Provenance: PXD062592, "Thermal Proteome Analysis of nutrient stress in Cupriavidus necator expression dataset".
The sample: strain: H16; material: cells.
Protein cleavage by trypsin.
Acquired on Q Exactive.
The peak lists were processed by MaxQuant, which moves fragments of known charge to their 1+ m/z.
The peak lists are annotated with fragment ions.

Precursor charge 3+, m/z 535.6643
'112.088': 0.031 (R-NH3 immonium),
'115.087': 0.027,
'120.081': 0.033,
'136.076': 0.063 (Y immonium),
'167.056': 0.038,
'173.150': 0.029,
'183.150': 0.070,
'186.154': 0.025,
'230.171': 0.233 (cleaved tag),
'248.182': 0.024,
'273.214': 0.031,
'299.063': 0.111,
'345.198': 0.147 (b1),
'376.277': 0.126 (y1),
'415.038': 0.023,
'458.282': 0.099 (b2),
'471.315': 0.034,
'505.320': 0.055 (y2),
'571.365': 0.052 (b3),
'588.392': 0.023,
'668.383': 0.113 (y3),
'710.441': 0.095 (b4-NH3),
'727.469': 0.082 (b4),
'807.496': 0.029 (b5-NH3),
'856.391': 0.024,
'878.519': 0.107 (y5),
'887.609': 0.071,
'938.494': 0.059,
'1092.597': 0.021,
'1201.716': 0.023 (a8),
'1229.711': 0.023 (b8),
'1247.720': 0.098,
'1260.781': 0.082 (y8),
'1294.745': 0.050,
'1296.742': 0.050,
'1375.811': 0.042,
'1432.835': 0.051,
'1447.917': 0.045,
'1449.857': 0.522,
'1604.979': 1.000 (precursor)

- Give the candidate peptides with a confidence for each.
  #1 [TMT6plex]-DLLRPIYEK[TMT6plex] (confidence 99%)

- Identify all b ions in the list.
  b1, b2, b3, b4 and b8.